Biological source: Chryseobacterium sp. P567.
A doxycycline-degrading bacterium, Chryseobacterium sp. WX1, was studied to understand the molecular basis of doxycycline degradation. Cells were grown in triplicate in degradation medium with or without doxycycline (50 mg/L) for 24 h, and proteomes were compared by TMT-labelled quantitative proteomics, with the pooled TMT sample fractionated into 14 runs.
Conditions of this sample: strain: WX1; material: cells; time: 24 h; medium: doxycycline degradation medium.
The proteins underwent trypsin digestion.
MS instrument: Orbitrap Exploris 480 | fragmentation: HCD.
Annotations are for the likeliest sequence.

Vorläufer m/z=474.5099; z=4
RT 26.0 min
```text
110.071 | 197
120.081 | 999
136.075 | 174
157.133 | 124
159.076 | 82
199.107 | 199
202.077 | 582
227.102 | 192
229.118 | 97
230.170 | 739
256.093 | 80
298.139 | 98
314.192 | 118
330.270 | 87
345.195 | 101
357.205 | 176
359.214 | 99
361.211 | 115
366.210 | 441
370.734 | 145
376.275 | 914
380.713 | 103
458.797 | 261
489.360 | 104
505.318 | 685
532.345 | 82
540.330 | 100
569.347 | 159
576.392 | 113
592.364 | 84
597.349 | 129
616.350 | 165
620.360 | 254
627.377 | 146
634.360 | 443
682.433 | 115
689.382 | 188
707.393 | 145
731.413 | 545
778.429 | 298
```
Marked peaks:
- 120.081: F immonium
- 376.275: y1
- 230.170: cleaved tag
- 505.318: y2
- 731.413: y4
- 634.360: y3
- 366.210: y4^2
- 778.429: b5
- 620.360: b3
- 199.107: PE-CO internal
- 227.102: PE internal
- 689.382: b4-H2O
- 357.205: y4-H2O^2
- 616.350: y3-H2O
- 707.393: b4
- 380.713: b5-H2O^2
- 345.195: b4-H2O^2
- 298.139: APE internal
- 229.118: ID internal
- 330.270: a1
- 592.364: a3
- 159.076: SA internal
Proposed sequence: K(tmt)DFSAIDSAPEEK(tmt)
Posterior probability: 85%
Close rivals: (tmt)-KDFSAIDSAPEEK(tmt) (prob. 10%)
The peaks do not settle the modification site.
Modifications: a TMT 6/10/11-plex tag on K1 and a TMT 6/10/11-plex tag on K13 | Chemical formula: C78[13C]8H137N17[15N]2O28 | Theoretical neutral mass: 1894.0090 Da | Cleavages seen: 7 of 12 | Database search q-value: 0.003